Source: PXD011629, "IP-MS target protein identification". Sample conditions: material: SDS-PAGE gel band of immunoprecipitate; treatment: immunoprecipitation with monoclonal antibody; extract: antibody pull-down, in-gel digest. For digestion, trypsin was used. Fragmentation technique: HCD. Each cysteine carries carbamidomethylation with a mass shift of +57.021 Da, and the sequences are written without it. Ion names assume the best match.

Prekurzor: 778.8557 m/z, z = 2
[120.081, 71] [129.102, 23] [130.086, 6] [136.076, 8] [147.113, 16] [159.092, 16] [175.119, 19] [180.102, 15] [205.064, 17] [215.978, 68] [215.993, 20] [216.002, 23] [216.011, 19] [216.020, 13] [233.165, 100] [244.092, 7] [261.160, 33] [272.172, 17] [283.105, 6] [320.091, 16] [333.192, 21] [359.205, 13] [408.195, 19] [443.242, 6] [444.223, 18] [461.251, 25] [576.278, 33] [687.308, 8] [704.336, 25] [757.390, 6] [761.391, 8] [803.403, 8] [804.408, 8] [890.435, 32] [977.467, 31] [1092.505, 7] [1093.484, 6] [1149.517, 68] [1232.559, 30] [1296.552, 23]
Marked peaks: 120.081 [immonium F], 129.102 [y1-H2O], 130.086 [y1-NH3], 147.113 [y1], 159.092 [immonium W], 205.064 [int M(ox)G], 233.165 [a2], 244.092 [int QD], 261.160 [b2], 320.091 [int M(ox)GD], 333.192 [y2], 408.195 [b3], 443.242 [y3-H2O], 444.223 [y3-NH3], 461.251 [y3], 576.278 [y4], 687.308 [y5-NH3], 704.336 [y5], 803.403 [y6], 890.435 [y7], 977.467 [y8], 1092.505 [y9], 1149.517 [y10], 1232.559 [y11-CH4SO], 1296.552 [y11]
Peptide call: FIM(ox)GDSSVQDQWK
Assignment confidence: 0.99
Explained intensity: 73%
Bond coverage: 11 of 12
Taxon: Homo sapiens
Stretches of unproven order: F1-I2